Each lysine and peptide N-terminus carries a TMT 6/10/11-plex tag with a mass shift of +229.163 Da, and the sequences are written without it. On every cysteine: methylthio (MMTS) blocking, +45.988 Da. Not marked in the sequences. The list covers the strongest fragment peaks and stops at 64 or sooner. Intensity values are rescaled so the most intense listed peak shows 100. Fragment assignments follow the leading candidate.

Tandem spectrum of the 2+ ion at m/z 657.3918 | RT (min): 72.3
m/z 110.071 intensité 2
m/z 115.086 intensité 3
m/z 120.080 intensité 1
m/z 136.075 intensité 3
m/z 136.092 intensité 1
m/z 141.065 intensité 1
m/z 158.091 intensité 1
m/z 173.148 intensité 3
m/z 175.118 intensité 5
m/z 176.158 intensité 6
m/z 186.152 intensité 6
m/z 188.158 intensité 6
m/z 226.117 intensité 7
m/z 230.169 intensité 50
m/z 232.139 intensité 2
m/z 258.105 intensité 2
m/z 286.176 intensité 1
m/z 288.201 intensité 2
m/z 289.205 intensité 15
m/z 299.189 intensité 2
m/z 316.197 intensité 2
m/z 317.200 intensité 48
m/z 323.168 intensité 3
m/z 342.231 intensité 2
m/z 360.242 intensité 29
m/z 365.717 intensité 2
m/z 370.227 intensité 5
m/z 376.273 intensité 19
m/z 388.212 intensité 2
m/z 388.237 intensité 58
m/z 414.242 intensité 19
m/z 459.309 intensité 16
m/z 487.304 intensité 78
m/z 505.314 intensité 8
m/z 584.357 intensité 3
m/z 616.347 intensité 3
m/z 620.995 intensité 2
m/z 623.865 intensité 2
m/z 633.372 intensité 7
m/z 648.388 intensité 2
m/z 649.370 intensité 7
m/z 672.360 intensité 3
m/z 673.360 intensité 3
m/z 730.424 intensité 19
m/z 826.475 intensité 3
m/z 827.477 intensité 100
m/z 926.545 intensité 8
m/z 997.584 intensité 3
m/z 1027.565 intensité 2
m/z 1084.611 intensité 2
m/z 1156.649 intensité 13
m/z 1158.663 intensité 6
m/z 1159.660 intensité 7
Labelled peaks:
ion	m/z
y1	376.273
y2	505.314
y3	633.372
y4	730.424
y4²⁺	365.717
y5	827.477
y5²⁺	414.242
y6	926.545
y7	997.584
b1	317.200
b2	388.237
b3	487.304
b4	584.357
y3-NH3	616.347
b2-H2O	370.227
a1	289.205
a2	360.242
a3	459.309
p-H2O²⁺	648.388
internal PQ	226.117
internal QE	258.105
internal PPQ	323.168
intact tag	230.169
Sequence: SAVPPQEK - 0.99
Mods: only the fixed ones
Formula: C53[13C]8H102N12[15N]2O17
Theoretical neutral mass: 1312.7756 Da
Matched intensity: 83%
Backbone bonds with an ion: 7 of 7
Source protein: Calpastatin (Cast, P27321)
Location: 307-314
Organism: Rattus norvegicus
Residues the ladder does not order: none

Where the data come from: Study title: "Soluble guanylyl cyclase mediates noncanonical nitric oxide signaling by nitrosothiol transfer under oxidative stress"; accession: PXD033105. Species in the dataset: Mus musculus and Rattus norvegicus. Digestion of the proteins employed trypsin. Recorded on Q Exactive HF.